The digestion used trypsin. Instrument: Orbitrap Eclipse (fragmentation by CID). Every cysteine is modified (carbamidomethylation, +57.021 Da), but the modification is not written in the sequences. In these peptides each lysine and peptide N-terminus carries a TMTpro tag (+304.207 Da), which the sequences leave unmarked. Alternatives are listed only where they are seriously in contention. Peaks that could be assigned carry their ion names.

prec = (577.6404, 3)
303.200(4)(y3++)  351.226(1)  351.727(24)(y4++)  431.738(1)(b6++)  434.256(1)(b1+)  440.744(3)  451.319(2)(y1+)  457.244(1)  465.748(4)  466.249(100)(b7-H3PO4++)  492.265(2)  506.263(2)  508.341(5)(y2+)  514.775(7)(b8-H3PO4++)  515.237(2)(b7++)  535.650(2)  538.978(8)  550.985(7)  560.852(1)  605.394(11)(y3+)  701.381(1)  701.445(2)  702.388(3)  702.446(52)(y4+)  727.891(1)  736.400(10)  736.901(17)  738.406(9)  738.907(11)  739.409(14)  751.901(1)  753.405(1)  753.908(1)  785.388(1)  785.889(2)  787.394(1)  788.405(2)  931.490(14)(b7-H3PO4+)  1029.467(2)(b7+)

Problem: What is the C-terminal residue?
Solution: Lysine (K)

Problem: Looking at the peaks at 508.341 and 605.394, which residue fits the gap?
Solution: A gap of 97.053 fits proline (P), residue mass 97.053.

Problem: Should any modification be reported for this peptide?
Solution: Yes, namely phosphorylation on S7.

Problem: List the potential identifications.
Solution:
1. ERSGAGS(+79.97)PPGK [probable]

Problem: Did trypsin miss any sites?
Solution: 1, located after R2.

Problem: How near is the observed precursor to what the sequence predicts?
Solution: Theoretical m/z = 577.6409, thus error = -0.9 ppm.

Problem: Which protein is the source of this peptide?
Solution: Serine/arginine repetitive matrix protein 2 (Srrm2, Q8BTI8), residues 1173 to 1183.